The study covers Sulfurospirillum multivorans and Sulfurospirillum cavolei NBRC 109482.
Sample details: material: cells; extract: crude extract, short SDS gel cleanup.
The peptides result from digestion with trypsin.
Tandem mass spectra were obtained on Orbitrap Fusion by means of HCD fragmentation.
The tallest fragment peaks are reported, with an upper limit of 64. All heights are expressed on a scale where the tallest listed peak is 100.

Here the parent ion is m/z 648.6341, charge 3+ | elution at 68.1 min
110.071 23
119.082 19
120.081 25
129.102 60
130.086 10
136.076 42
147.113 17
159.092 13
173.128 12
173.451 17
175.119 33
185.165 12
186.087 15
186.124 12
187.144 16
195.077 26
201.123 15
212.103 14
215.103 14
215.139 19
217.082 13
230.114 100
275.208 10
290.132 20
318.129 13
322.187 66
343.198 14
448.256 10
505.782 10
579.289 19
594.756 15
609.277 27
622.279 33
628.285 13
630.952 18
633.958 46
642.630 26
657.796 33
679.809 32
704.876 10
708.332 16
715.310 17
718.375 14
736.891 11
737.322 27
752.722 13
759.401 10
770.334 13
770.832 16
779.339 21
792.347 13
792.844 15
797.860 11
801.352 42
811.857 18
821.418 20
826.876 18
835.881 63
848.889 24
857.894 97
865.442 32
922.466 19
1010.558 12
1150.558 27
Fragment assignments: 120.081 is imm. F, 175.119 is y(1), 212.103 is b(2)-H2O, 230.114 is b(2), 322.187 is y(2), 343.198 is b(3), 579.289 is y(4), 642.630 is prec-H2O³⁺, 708.332 is y(5), 737.322 is y(12)²⁺, 792.347 is y(13)-H2O²⁺, 792.844 is y(13)-NH3²⁺, 801.352 is y(13)²⁺, 821.418 is y(6), 848.889 is y(14)-H2O²⁺, 857.894 is y(14)²⁺, 922.466 is y(7), 1150.558 is y(9)
Top candidate: TQLQDAVPMTLEQEFR plus a calcium ion in place of two protons (+37.947 Da), site not determined, probability 90%
Neutral mass: 1942.880 Da